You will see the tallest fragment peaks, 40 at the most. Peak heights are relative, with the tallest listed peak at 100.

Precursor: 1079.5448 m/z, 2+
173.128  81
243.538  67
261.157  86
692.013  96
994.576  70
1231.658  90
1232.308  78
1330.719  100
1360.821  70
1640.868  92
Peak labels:
* 173.128 = a2
* 261.157 = y2
* 1231.658 = y11
* 1330.719 = y12
* 1640.868 = y15
Interpretation: SISDDPNVVVQNC[Carbamidomethyl]ITAAINK
Match probability: 60%
Precursor neutral mass: 2157.075 Da

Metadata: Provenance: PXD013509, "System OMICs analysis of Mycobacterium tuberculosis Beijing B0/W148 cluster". Organism of origin: Mycobacterium tuberculosis. Proteogenomic and multi-omics characterisation of Mycobacterium tuberculosis strain RUS_B0, a representative of the Beijing B0/W148 cluster, compared with reference strain H37Rv. Label-free proteomics of cultured cells was combined with genome and RNA-seq data to find expression differences, correct gene start sites and identify new genes; the H37Rv proteome came from a separate dataset. Conditions of this sample: material: cells; medium: Middlebrook 7H9 with OADC; extract: whole-cell lysate, in-gel trypsin digest. Digested with trypsin. Instrument for these spectra: Q Exactive.